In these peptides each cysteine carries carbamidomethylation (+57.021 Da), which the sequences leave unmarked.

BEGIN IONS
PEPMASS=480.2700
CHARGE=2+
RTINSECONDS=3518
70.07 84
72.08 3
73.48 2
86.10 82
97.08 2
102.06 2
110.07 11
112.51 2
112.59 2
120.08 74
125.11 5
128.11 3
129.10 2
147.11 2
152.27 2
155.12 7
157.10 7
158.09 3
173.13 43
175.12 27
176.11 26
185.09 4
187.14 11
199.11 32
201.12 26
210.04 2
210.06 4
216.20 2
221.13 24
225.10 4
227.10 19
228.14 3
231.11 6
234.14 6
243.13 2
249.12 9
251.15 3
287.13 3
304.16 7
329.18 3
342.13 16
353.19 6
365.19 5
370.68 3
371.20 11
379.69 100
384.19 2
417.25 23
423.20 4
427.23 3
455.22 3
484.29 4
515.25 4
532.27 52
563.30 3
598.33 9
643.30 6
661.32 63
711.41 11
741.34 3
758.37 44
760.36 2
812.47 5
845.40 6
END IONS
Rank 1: FTINLHSK
Estimated probability: 99%
Mods: none
Monoisotopic mass: 958.5236 Da
Mass error: +1.9 ppm
Explained intensity: 29%
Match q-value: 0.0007
From protein: 32 kDa beta-galactoside-binding lectin (lec-1, P36573)
Residues: 40-47
Taxon: Caenorhabditis elegans
Order not shown by the fragments: none
Peaks accounted for:
immonium L/I 86.10
immonium H 110.07
immonium F 120.08
y1-H2O 129.10
y1 147.11
a2 221.13
b2-H2O 231.11
y2 234.14
b2 249.12
internal TIN 329.18
y3-H2O 353.19
internal NLH 365.19
y3 371.20
y4 484.29
y5 598.33
y6 711.41
y7 812.47
Probably co-isolated: LSPEDIER, 2+, precursor 479.75. Ions: y1 175.12, b2 201.12, y2 304.16, y3 417.25, y4 532.27, y5 661.32, y6 758.37, y7 845.40

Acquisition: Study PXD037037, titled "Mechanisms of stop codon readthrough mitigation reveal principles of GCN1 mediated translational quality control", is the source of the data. Species in the dataset: Caenorhabditis elegans and Homo sapiens. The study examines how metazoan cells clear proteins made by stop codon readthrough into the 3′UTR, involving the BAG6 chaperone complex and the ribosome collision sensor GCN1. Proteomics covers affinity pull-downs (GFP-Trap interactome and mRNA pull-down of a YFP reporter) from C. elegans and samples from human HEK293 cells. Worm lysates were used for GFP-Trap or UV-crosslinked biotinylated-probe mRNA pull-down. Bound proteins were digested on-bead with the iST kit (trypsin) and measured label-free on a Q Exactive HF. Proteins were digested with trypsin. Instrument used: Q Exactive HF. Fragmentation used: HCD.